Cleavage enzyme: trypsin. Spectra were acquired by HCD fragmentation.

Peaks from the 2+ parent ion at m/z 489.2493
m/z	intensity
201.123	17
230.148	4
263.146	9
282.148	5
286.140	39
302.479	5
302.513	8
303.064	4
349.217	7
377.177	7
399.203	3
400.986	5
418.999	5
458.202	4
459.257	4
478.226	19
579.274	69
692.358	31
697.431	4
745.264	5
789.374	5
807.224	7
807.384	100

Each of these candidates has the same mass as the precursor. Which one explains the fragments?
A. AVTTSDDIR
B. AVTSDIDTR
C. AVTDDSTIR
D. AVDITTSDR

D, peptide AVDITTSDR.

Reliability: 99%
Ions assigned:
m/z 377.177: y3
m/z 478.226: y4
m/z 579.274: y5
m/z 692.358: y6
m/z 807.384: y7
m/z 286.140: b3
m/z 789.374: y7-18